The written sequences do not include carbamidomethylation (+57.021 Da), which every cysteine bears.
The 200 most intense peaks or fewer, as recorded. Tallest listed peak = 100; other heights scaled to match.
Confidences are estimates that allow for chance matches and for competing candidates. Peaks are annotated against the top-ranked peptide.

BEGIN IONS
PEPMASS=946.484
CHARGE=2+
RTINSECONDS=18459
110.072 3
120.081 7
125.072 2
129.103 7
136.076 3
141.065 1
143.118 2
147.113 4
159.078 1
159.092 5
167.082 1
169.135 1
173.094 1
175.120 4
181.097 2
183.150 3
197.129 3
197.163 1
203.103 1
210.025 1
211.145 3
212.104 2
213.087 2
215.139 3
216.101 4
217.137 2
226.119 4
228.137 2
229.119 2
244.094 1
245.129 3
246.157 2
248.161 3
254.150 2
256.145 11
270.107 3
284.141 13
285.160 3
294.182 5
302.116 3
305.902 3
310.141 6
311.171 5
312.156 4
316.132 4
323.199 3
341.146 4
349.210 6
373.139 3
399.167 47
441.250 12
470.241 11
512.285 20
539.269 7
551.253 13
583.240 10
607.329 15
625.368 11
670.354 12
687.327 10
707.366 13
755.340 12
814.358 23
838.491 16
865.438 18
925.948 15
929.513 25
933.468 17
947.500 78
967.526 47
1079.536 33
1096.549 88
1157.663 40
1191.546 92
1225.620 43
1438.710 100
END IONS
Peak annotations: 1438.710 y12, 1096.549 y9, 399.167 PWD internal, 967.526 y8, 1079.536 y9-NH3, 512.285 y4, 838.491 y7, 551.253 b5-H2O, 755.340 PWDVQE internal, 441.250 y3, 625.368 y5, 129.103 y1-H2O, 120.081 imm. F, 159.092 imm. W, 294.182 y2, 147.113 y1, 373.139 EEN internal, 143.118 a2
Shortlist:
  GLPWDVQEENVIAFFK - secure
Mods: none | Intensity explained: 43% | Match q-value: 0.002 | Protein match: RNA recognition motif-containing protein (BN1205_060790, V5B5J6) | Position in protein: 58-73 | Measured neutral mass: 1890.953 Da

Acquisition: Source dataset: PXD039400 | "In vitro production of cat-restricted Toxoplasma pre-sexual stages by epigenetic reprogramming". Species listed for the study: Homo sapiens and Toxoplasma gondii RH. Experimental condition: strain: RH AP2XII-1 mAID / AP2XI-2 mAID; material: infected human foreskin fibroblast cells; genotype: AP2XII-1 and AP2XI-2 conditional double knockdown (auxin-inducible degron); treatment: indole-3-acetic acid (AP2 depletion); time: 48 h; medium: DMEM with 10% fetal bovine serum. Proteins were digested with trypsin. Spectrometer: Q Exactive HF.